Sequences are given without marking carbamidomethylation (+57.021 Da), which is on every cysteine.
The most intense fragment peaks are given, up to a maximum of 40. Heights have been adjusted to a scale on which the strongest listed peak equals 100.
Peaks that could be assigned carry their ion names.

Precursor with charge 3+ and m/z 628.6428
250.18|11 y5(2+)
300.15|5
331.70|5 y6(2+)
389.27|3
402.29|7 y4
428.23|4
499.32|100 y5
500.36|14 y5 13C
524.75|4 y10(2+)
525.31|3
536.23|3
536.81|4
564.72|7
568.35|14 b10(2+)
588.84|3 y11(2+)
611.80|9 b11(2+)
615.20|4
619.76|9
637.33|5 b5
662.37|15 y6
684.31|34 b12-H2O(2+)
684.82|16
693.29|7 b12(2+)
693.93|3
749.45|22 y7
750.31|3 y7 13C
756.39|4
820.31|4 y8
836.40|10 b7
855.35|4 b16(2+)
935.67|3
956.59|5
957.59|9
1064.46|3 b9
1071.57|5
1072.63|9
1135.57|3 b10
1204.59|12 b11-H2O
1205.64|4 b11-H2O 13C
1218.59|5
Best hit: FFDQVAQLDASYPGGLR - 99%
Mass error: -7.8 ppm
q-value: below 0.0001
From protein: UTP-monosaccharide-1-phosphate uridylyltransferase (AB1Y20_004772, A0AB34IZT6)
Neutral mass: 1882.907 Da

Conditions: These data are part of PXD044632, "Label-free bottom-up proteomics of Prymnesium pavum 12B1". The material is from Prymnesium parvum. Sample conditions: strain: 12B1; material: lyophilized cell pellet; extract: tryptic peptides (urea/SDS lysate). Proteolysis: trypsin. Fragment spectra were generated by CID and measured on Orbitrap Fusion. The fragment scans are low resolution (about ±0.5 m/z).